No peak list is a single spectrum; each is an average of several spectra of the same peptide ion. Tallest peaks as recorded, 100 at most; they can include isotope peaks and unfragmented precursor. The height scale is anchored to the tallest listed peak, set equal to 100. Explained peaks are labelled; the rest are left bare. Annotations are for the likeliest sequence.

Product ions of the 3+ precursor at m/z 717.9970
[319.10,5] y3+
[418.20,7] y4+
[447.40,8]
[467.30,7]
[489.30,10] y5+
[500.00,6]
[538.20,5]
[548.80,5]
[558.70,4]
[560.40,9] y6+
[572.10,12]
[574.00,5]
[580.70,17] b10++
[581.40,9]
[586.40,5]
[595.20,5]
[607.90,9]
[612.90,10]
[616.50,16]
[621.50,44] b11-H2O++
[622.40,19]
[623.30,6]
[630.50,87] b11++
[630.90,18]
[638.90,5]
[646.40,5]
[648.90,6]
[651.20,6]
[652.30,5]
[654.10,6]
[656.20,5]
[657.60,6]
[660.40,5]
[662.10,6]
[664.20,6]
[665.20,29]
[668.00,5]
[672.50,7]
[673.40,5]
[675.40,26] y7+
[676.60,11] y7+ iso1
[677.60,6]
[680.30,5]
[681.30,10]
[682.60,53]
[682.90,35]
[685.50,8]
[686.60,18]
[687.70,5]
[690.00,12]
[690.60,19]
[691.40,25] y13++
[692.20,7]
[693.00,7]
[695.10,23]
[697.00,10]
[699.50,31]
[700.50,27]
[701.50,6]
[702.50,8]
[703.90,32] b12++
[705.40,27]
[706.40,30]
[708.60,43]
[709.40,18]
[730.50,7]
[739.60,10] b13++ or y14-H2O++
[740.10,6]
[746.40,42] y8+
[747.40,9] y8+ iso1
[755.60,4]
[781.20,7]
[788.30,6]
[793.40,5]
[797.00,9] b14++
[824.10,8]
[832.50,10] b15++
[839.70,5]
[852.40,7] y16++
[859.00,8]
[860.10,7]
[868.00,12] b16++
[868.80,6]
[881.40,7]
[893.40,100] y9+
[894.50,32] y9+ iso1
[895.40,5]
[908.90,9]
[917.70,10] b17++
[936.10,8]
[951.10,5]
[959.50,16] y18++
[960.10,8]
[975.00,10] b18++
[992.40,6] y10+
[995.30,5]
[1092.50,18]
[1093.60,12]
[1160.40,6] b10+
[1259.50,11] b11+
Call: YATLAHNC[+57.0215]DNVFADAAVDGK
Confidence in the match: confident, 99%
Modifications: carbamidomethylation on C8; Chemical formula: C92H138N26O32S; Cleavages seen: 12 of 19; Taxon: Schizosaccharomyces pombe; Residues the ladder does not order: Y1-A2, T3-L4, A5-N7, C8-N10, G19-K20

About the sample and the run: The sample was sourced from Schizosaccharomyces pombe. Fragmented using CID. The fragment scans are low resolution (about ±0.5 m/z).